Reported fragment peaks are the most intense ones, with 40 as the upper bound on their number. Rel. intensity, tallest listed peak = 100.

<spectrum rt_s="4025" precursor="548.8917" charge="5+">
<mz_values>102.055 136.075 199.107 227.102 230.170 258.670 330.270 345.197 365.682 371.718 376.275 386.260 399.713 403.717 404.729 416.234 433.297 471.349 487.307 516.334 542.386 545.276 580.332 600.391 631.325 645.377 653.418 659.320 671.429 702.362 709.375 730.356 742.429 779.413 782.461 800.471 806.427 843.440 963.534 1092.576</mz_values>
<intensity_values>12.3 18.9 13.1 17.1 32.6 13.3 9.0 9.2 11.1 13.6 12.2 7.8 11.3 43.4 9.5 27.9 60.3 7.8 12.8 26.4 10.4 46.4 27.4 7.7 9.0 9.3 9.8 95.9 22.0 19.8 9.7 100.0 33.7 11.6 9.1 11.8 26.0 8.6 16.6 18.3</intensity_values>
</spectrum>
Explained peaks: immonium E 102.055, immonium Y 136.075, EP-CO internal 199.107, EP internal 227.102, whole tag 230.170, b1+ 345.197, y5-CH4SO++ 371.718, y1+ 376.275, y5++ 403.717, b2+ 416.234, y2+ 433.297, LK[TMT6plex] internal 471.349, K[TMT6plex]E internal 487.307, y3-CH4SO+ 516.334, ALK[TMT6plex] internal 542.386, b3+ 545.276, y3+ 580.332, LK[TMT6plex]E internal 600.391, a4+ 631.325, y4-CH4SO+ 645.377, b4+ 659.320, EALK[TMT6plex] internal 671.429, a5+ 702.362, y4+ 709.375, b5+ 730.356, y5-CH4SO+ 742.429, K[TMT6plex]EYE internal 779.413, y5+ 806.427, b6+ 843.440
Best candidate: [TMT6plex]-N[Deamidated]AENAIEALK[TMT6plex]EYEPEM[Oxidation]GK[TMT6plex]
Certainty: secure
Theoretical neutral mass: 2739.4245 Da
Precursor mass error: -0.9 ppm
Bonds covered: 11 of 17
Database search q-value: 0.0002
Measured neutral mass: 2739.422 Da

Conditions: The analysed material came from Mus musculus. Recorded for this sample: strain: C57BL/6J; material: quadriceps muscle; extract: TiO2 phosphopeptide enrichment (acetyl-lysine flow-through); sex: female; mixed groups: young, aged, aged + Corylin, pooled reference. Protein cleavage by trypsin. The instrument was Orbitrap Fusion Lumos.